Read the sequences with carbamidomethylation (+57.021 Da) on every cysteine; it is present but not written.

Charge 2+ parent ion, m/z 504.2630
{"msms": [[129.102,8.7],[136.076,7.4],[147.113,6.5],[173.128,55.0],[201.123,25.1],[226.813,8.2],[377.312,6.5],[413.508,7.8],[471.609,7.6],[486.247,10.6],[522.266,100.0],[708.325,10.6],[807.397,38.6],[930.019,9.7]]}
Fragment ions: 522.266 y4; 708.325 y6; 807.397 y7; 201.123 b2; 486.247 b5; 173.128 a2; 136.076 immonium Y
Top hit: TVVADPSYR, 0.90
Modified residues: none
Molecular formula: C44H70N12O15
Precursor mass error: +3.1 ppm
Cleavages seen: 3 of 8
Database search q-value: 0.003

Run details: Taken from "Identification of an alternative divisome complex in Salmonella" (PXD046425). The sample was obtained from Salmonella enterica subsp. enterica serovar Typhimurium str. SL1344. The sample: strain: SL1344; material: membrane protein pull-down; genotype: deletion of PBP3SAL; medium: LB pH 4.6; time: mid-exponential phase; extract: NP-40 solubilised membrane proteins. Digested with trypsin. MS/MS acquired on Orbitrap Exploris 240.